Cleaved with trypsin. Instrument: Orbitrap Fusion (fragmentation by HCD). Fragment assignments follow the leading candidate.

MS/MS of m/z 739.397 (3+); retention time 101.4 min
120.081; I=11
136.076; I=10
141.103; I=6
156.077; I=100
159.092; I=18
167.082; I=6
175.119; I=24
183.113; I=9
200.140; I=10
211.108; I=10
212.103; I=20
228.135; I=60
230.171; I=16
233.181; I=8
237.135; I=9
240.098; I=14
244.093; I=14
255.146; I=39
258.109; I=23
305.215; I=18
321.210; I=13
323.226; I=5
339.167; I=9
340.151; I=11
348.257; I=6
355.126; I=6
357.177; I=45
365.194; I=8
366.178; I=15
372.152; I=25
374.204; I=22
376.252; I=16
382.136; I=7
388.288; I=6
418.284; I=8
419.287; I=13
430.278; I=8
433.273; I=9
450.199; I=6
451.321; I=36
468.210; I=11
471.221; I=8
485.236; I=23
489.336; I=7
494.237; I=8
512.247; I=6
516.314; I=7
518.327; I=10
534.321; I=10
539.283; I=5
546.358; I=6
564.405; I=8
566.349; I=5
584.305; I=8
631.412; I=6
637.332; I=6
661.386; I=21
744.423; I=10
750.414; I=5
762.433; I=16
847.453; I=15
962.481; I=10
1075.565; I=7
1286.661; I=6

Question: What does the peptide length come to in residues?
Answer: The peptide is 18 residues long.

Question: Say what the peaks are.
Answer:
175.119	y1
516.314	y4
847.453	y7
962.481	y8
1075.565	y9
1286.661	y11
376.252	b1
489.336	b2
546.358	b3
661.386	b4
762.433	b5
365.194	y6-NH3(2+)
744.423	b5-H2O
348.257	a1
305.215	whole tag

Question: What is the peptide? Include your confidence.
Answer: (tmtpro)-ALGDTPAPNIDTTELVER, probability 99%

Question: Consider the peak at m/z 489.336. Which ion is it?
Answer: m/z 489.336 is due to b2, that is, the first 2 residues (AL), charge 1+.

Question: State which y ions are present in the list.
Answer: y1, y4, y7, y8, y9 and y11.